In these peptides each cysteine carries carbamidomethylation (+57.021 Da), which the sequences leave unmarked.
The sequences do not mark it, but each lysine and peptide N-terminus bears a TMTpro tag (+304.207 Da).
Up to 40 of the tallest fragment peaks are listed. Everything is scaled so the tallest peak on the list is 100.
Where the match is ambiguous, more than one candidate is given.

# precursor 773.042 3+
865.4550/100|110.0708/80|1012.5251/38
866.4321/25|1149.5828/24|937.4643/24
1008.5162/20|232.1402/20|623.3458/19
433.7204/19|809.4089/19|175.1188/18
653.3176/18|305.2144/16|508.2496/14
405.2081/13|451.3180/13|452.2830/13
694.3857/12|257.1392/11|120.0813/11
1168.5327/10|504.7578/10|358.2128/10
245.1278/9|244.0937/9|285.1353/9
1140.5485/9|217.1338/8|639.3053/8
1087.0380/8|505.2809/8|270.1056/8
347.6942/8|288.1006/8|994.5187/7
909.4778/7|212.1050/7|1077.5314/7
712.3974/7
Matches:
1. FGNADGAACHFPFIFEGR, 0.99
Chemical formula: C100[13C]7H150N26[15N]2O28S; Calculated monoisotopic mass: 2316.1071 Da; Explained intensity: 77%; Bonds covered: 12 of 17; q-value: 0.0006; Taxon: Homo sapiens; Observed mass: 2316.104 Da; Residues the ladder does not order: G2-N3, A8-C9, P12-I14, F15-E16
Fragment annotation:
immonium H 110.0708
immonium F 120.0813
y1 175.1188
int. FP-CO 217.1338
y2 232.1402
int. ADG 244.0937
int. FP 245.1278
int. HF-CO 257.1392
int. HF 285.1353
whole tag 305.2144
int. PFI 358.2128
b1 452.2830
int. FPFI 505.2809
y4 508.2496
b3 623.3458
b4 694.3857
b5 809.4089
y7 865.4550
b6 866.4321
a7 909.4778
b7 937.4643
y8-H2O 994.5187
y8 1012.5251
a9 1140.5485
y9 1149.5828
b9 1168.5327

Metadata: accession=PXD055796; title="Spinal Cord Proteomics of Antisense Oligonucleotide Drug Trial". Species sampled: Homo sapiens. Sample conditions: run type: fraction series; material: spinal cord tissue; extract: high-pH reversed-phase peptide fraction; fraction: 06. Proteolysis: trypsin. MS instrument: Orbitrap Astral | fragmentation: HCD.